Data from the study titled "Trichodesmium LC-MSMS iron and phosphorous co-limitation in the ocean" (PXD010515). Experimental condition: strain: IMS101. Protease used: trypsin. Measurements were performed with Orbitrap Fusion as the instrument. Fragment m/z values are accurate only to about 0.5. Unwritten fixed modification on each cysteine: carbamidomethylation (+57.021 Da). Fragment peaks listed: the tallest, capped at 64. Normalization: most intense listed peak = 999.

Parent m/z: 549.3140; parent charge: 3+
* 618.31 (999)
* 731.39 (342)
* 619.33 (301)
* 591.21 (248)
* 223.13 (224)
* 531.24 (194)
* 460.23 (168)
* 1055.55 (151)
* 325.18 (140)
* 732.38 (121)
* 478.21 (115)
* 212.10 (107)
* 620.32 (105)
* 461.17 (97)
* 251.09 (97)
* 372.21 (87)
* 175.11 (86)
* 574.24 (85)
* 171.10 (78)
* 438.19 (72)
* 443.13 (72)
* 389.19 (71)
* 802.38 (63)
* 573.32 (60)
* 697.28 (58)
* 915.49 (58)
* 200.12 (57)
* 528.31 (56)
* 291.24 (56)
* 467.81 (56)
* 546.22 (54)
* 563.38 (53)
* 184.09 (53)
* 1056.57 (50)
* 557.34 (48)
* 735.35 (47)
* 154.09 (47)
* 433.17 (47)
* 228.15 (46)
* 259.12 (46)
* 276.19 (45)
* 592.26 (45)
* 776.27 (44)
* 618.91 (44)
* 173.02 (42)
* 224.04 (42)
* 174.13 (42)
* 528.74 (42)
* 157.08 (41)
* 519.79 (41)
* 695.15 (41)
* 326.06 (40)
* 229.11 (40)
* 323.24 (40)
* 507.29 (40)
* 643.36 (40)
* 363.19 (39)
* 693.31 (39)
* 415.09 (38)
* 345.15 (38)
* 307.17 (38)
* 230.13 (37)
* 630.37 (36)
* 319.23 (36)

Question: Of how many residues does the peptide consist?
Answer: The peptide is 15 residues long.

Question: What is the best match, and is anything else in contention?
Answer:
* SYLNIPNIISAALTR [0.99]

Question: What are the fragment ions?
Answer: 157.08 y1-H2O+, 175.11 y1+, 223.13 a2+, 251.09 b2+, 259.12 y2-NH3+, 276.19 y2+, 372.21 y3-NH3+, 389.19 y3+, 460.23 y4+, 478.21 b4+, 528.31 y10++, 531.24 y5+, 573.32 b5-H2O+, 574.24 b5-NH3+, 591.21 b5+, 592.26 b5+ iso1, 618.31 y6+, 731.39 y7+, 732.38 y7+ iso1, 802.38 b7+, 915.49 b8+, 1055.55 y10+, 1056.57 y10+ iso1

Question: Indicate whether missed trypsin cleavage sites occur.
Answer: No.

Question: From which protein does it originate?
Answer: Biotin carboxylase (Tery_3707, Q10YA8), residues 60 to 74.